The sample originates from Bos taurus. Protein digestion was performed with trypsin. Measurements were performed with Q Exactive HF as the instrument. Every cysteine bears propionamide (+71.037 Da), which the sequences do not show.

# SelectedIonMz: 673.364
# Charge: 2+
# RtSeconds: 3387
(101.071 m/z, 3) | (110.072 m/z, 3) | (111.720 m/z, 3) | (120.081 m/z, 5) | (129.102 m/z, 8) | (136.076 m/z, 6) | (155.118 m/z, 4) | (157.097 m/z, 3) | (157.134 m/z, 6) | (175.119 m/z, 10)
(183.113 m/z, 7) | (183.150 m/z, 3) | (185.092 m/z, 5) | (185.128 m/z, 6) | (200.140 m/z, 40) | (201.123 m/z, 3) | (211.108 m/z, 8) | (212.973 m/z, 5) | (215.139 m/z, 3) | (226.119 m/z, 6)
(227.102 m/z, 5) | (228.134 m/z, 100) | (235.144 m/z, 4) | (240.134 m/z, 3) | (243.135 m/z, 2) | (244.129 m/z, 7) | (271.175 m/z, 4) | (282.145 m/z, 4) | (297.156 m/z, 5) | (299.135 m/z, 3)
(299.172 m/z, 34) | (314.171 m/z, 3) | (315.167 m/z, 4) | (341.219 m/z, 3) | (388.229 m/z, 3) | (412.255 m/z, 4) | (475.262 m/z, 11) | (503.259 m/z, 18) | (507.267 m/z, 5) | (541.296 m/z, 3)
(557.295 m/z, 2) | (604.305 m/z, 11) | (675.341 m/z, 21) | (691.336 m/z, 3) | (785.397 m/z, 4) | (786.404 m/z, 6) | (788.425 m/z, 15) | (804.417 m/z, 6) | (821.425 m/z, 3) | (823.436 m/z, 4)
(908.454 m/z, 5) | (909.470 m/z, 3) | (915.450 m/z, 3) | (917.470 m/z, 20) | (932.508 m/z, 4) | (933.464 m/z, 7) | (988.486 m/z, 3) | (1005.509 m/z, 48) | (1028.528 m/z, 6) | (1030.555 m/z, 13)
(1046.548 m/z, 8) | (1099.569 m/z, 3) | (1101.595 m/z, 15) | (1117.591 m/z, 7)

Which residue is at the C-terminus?
Arginine, written R.

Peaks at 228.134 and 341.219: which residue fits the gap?
The step is 113.085; leucine or isoleucine (L/I) has residue mass 113.084 and matches it.

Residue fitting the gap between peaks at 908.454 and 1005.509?
It works out to 97.055, which fits proline (P) (residue mass 97.053).

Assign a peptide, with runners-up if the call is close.
LNIPSTNVFANR (prob. 99%)

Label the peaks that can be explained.
228.134 b2, 1005.509 y9, 200.140 a2, 503.259 y9(2+), 175.119 y1, 211.108 b2-NH3, 185.092 internal-PS, 908.454 y8, 507.267 y4, 120.081 F immonium, 297.156 internal-TNV-H2O, 315.167 internal-TNV, 821.425 y7, 157.097 internal-PS-CO, 988.486 y9-NH3, 341.219 b3

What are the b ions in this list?
b2 and b3.

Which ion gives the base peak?
Identity of m/z 228.134: b2 - the first 2 residues (LN), charge 1+.